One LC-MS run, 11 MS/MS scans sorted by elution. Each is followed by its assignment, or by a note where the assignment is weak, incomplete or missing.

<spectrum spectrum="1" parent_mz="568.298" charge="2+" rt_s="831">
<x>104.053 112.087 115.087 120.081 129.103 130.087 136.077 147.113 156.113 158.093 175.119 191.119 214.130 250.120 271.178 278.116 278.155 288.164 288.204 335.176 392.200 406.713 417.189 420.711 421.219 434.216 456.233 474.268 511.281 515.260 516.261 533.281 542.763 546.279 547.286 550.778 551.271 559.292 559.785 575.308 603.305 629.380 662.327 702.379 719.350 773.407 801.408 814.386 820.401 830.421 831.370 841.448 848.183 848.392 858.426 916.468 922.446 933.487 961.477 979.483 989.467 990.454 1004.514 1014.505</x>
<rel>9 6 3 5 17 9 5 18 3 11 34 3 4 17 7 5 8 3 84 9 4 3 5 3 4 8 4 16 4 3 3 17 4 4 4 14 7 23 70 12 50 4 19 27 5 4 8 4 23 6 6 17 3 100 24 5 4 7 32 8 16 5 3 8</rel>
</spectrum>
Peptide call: unidentified
Neutral mass: 1134.581 Da

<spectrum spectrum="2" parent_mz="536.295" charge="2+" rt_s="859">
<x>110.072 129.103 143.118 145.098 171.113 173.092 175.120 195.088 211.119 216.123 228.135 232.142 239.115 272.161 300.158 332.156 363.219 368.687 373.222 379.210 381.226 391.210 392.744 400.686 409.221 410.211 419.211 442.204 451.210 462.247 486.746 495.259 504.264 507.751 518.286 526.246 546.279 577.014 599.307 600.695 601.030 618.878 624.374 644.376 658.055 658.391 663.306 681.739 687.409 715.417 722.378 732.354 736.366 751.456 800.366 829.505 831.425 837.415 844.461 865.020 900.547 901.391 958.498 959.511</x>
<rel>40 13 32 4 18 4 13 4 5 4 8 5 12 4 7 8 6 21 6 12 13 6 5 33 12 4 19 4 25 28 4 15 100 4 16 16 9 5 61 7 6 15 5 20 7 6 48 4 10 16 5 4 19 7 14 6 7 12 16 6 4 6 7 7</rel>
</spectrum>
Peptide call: INEAGTLPTR
Match probability: 0.90
PTMs: none
Elemental formula: C45H78N14O16
Neutral mass: 1070.575 Da
Residues the ladder does not order: G5-L7, P8-T9
Peaks accounted for:
- 175.120: y1
- 228.135: b2
- 373.222: y3
- 644.376: y6
- 715.417: y7
- 844.461: y8
- 958.498: y9

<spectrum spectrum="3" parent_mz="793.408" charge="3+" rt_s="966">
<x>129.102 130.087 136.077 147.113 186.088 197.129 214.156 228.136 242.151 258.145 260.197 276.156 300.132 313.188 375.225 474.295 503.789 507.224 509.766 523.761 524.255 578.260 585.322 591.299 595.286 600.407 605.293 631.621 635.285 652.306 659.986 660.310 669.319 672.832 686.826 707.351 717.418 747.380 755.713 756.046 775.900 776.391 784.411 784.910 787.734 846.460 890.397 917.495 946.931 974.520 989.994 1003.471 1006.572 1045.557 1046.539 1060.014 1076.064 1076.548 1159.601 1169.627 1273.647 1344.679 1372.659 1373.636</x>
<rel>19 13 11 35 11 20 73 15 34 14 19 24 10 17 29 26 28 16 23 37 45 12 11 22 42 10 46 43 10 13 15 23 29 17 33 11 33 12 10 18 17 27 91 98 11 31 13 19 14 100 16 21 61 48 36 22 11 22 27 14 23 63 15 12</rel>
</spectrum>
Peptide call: INATHDRTHYYPGHDNLLIK
Match probability: 0.99
PTMs: none
Elemental formula: C106H160N32O31
Neutral mass: 2377.202 Da
Residues the ladder does not order: A3-T4, H5-D6, R7-H9, P12-D15
Peaks accounted for:
- 129.102: y1-H2O
- 130.087: y1-NH3
- 136.077: immonium Y
- 147.113: y1
- 228.136: b2
- 260.197: y2
- 503.789: y9^2
- 523.761: b9^2
- 585.322: y10^2
- 600.407: y5
- 605.293: b10^2
- 635.285: b6-NH3
- 652.306: b6
- 686.826: b11^2
- 755.713: y19^3
- 756.046: y19^3 isotope
- 787.734: prec-NH3^3
- 946.931: b16^2
- 989.994: y16^2
- 1003.471: b17^2
- 1006.572: y9
- 1060.014: b18^2
- 1169.627: y10

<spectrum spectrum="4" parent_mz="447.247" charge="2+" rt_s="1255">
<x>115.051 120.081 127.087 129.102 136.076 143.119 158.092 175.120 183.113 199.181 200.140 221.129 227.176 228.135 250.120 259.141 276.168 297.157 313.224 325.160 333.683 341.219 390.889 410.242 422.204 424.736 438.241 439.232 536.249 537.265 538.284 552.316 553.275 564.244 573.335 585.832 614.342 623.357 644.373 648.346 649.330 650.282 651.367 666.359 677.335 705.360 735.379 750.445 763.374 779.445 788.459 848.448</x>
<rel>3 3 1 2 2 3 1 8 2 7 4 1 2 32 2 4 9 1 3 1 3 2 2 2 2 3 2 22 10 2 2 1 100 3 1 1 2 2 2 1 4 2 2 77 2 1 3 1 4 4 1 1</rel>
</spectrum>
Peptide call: GGLLNYTR
Match probability: 0.99
PTMs: none
Elemental formula: C39H64N12O12
Neutral mass: 892.479 Da
Residues the ladder does not order: none
Peaks accounted for:
- 115.051: b2
- 136.076: immonium Y
- 158.092: y1-NH3
- 175.120: y1
- 199.181: LL-CO internal
- 200.140: a3
- 227.176: LL internal
- 228.135: b3
- 259.141: y2-NH3
- 276.168: y2
- 313.224: a4
- 333.683: y5^2
- 341.219: b4
- 422.204: y3-NH3
- 438.241: prec-H2O^2
- 439.232: y3
- 536.249: y4-NH3
- 553.275: y4
- 648.346: y5-H2O
- 649.330: y5-NH3
- 666.359: y5
- 779.445: y6

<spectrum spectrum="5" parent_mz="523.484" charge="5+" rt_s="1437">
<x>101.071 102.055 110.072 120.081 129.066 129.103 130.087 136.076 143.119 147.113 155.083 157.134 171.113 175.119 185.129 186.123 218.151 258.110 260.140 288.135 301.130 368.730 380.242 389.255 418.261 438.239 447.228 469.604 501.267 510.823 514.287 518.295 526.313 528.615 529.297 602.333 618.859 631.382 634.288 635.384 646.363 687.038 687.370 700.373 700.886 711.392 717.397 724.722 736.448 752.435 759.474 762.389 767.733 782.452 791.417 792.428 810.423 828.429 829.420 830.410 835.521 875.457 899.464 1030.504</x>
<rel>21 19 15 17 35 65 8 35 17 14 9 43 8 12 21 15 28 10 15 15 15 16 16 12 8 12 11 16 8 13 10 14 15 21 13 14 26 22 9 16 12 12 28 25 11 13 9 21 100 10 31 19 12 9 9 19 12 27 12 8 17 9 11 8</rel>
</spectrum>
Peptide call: LAGAEIARTEW[Oxidation]YSEGKVPLHTLR
Match probability: 0.65
Neutral mass: 2612.384 Da
Peaks accounted for:
- 102.055: immonium E
- 110.072: immonium H
- 136.076: immonium Y
- 157.134: a2
- 175.119: y1
- 185.129: b2
- 186.123: y3-H2O^2
- 258.110: GAE internal
- 368.730: y6^2
- 389.255: y3
- 418.261: y7^2
- 510.823: y9^2
- 526.313: y4
- 618.859: y11^2
- 687.038: y17^3
- 687.370: y17^3 isotope
- 724.722: y18^3
- 736.448: y6
- 767.733: y19^3
- 782.452: b8
- 791.417: y20^3
- 792.428: y13-H2O^2
- 810.423: y21^3
- 835.521: y7

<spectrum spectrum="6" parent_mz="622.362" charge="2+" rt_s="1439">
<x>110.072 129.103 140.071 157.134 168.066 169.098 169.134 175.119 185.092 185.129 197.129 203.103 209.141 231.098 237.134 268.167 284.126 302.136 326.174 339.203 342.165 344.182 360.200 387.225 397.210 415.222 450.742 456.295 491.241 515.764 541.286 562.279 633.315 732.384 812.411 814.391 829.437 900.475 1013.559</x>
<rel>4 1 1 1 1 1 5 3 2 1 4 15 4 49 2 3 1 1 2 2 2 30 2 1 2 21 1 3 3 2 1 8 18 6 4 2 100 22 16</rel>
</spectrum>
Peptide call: TKLAPVAAMANR with an M+1 precursor
Match probability: 0.90
PTMs: none
Elemental formula: C53H95N17O15S
Neutral mass: 1242.709 Da (M+1 peak)
Residues the ladder does not order: T1-K2, A10-N11
Peaks accounted for:
- 157.134: LA-CO internal
- 169.098: AP internal
- 169.134: PV-CO internal
- 175.119: y1
- 185.129: LA internal
- 197.129: PV internal
- 268.167: APV internal
- 339.203: APVA internal
- 360.200: y3
- 415.222: y8^2
- 450.742: y9^2
- 491.241: y4
- 541.286: PVAAMA internal
- 562.279: y5
- 633.315: y6
- 732.384: y7
- 812.411: y8-NH3
- 829.437: y8
- 900.475: y9
- 1013.559: y10

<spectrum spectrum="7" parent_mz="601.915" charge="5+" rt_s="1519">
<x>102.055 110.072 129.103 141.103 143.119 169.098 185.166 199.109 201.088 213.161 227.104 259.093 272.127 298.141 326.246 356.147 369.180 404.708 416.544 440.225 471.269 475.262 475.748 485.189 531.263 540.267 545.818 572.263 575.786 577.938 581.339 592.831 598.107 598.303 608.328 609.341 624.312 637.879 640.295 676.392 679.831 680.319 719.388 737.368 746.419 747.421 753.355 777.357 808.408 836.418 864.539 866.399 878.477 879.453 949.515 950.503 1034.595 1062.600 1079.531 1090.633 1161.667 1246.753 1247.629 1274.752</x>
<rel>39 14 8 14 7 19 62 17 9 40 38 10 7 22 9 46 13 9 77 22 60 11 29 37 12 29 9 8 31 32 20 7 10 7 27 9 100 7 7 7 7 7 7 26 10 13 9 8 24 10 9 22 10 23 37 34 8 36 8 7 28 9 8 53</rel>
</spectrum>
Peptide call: LVLVDRPAPEALPEEEPAEAAAEHPAGAR
Match probability: 0.75
Neutral mass: 3004.539 Da
Peaks accounted for:
- 102.055: immonium E
- 110.072: immonium H
- 141.103: PA-CO internal
- 169.098: PA internal
- 185.166: a2
- 199.109: PE-CO internal
- 201.088: EA internal
- 213.161: b2
- 227.104: PE internal
- 259.093: EE internal
- 272.127: AEA internal
- 298.141: APE internal
- 326.246: b3
- 356.147: PEE internal
- 369.180: APEA internal
- 404.708: y8^2
- 416.544: y13^3
- 440.225: y9^2
- 471.269: y5
- 475.748: y10^2
- 485.189: PEEE internal
- 531.263: y11-H2O^2
- 540.267: y11^2
- 545.818: b10^2
- 575.786: y12^2
- 577.938: y17^3
- 581.339: b11^2
- 608.328: y6
- 624.312: y13^2
- 637.879: b12^2
- 679.831: y14-H2O^2
- 680.319: y14-NH3^2
- 737.368: y7
- 753.355: y15^2
- 808.408: y8
- 864.539: b8
- 866.399: y17^2
- 879.453: y9
- 1079.531: y11
- 1090.633: b10
- 1161.667: b11
- 1246.753: a12
- 1247.629: y13
- 1274.752: b12

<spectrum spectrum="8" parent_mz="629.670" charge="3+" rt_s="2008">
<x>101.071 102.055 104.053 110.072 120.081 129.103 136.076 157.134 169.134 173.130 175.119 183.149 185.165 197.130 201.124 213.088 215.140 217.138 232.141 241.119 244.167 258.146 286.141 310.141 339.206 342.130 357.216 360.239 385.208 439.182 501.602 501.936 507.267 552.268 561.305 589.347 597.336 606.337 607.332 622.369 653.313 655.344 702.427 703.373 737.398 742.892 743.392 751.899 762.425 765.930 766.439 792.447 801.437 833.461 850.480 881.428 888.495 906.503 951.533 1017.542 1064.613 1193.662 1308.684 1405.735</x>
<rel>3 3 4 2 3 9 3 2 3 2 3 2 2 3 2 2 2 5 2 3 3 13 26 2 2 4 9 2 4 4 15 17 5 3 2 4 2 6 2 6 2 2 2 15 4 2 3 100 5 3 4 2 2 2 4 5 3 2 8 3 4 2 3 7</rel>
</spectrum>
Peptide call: N[Deamidated]GIVPPDEITLDYVKGR
Match probability: 0.95
PTMs: deamidation on N1
Elemental formula: C84H135N21O28
Neutral mass: 1885.988 Da
Residues the ladder does not order: N1-I3, Y13-V14
Peaks accounted for:
- 102.055: immonium E
- 136.076: immonium Y
- 169.134: VP-CO internal
- 175.119: y1
- 197.130: VP internal
- 213.088: PD internal
- 215.140: IT internal
- 232.141: y2
- 258.146: a3
- 286.141: b3
- 310.141: PPD internal
- 342.130: PDE internal
- 357.216: a4
- 360.239: y3
- 385.208: b4
- 439.182: PPDE internal
- 552.268: PPDEI internal
- 561.305: b6-H2O
- 597.336: y10^2
- 622.369: y5
- 653.313: PPDEIT internal
- 703.373: y12^2
- 737.398: y6
- 742.892: y13-H2O^2
- 743.392: y13-NH3^2
- 751.899: y13^2
- 801.437: y14^2
- 833.461: y7-NH3
- 850.480: y7
- 951.533: y8
- 1064.613: y9
- 1193.662: y10
- 1308.684: y11
- 1405.735: y12

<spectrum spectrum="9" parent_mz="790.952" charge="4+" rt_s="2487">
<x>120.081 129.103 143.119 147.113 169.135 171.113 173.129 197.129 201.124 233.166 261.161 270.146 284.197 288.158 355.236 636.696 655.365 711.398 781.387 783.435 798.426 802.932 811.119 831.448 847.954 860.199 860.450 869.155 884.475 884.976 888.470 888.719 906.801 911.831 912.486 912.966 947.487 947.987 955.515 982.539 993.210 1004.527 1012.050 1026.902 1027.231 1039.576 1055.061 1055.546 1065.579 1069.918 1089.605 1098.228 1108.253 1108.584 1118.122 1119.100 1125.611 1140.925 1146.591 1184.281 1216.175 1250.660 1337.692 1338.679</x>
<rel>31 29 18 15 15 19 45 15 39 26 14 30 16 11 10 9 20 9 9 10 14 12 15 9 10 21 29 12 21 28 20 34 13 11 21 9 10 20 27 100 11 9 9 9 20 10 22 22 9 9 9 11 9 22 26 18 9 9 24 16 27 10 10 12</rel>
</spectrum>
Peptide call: AVLAATTTPVGTLPVYQALAEAREKYGAAVK with an M+1 precursor
Match probability: 0.90
PTMs: none
Elemental formula: C143H235N37O43
Neutral mass: 3159.779 Da (M+1 peak)
Residues the ladder does not order: A1-V2, A5-T8, P9-V10, T12-L13, P14-V15, Q17-V30
Peaks accounted for:
- 129.103: y1-H2O
- 143.119: a2
- 147.113: y1
- 171.113: b2
- 284.197: b3
- 355.236: b4
- 655.365: y18^3
- 711.398: b8-H2O
- 802.932: y15^2
- 811.119: y23^3
- 884.475: y16^2
- 884.976: y16^2 isotope
- 1089.605: y20^2
- 1118.122: y21^2
- 1216.175: y23^2

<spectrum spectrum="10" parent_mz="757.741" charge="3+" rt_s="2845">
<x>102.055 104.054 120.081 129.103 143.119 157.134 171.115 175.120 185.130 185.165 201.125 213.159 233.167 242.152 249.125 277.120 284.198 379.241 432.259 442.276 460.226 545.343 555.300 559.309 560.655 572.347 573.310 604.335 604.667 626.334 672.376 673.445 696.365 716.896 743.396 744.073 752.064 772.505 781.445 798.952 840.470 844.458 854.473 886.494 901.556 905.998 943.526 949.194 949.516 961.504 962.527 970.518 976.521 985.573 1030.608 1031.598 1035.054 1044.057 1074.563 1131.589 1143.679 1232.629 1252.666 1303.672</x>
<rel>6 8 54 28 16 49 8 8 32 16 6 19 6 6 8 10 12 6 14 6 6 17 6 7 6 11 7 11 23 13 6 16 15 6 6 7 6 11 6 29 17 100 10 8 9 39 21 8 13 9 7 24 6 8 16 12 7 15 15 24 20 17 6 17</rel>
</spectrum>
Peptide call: ALFEMT[Dehydrated]PEQVIEEVKISGLR
Match probability: 0.90
PTMs: dehydration on T6
Elemental formula: C102H167N25O31S
Neutral mass: 2270.201 Da
Residues the ladder does not order: A1-L2, P7-V10, S17-L19
Peaks accounted for:
- 102.055: immonium E
- 104.054: immonium M
- 120.081: immonium F
- 143.119: GL-CO internal
- 157.134: a2
- 171.115: GL internal
- 175.120: y1
- 185.130: b2
- 185.165: VI-CO internal
- 201.125: IS internal
- 213.159: VI internal
- 249.125: FE-CO internal
- 277.120: FE internal
- 432.259: y4
- 442.276: y8-H2O^2
- 545.343: y5
- 572.347: y10^2
- 673.445: y6
- 696.365: PEQVIE internal
- 752.064: prec-NH3^3
- 772.505: y7
- 798.952: y14^2
- 840.470: y15^2
- 901.556: y8
- 905.998: y16^2
- 961.504: y17-H2O^2
- 970.518: y17^2
- 1030.608: y9
- 1035.054: y18-H2O^2
- 1044.057: y18^2
- 1143.679: y10

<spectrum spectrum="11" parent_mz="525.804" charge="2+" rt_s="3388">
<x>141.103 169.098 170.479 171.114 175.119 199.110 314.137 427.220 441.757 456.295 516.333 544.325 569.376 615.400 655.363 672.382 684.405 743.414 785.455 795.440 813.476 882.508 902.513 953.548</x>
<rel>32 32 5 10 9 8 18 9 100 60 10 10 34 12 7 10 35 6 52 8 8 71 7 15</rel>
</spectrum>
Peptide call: PAPTDIPAIR
Match probability: 0.99
PTMs: none
Elemental formula: C47H79N13O14
Neutral mass: 1049.593 Da
Residues the ladder does not order: P7-I9
Peaks accounted for:
- 141.103: a2
- 169.098: b2
- 171.114: PT-CO internal
- 175.119: y1
- 199.110: PT internal
- 314.137: PTD internal
- 427.220: PTDI internal
- 441.757: y8^2
- 456.295: y4
- 569.376: y5
- 684.405: y6
- 785.455: y7
- 882.508: y8
- 953.548: y9

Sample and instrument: The biological source of the sample is Desulfofundulus sp. TPOSR. Digested with trypsin. These are HCD spectra acquired on Orbitrap Exploris 480.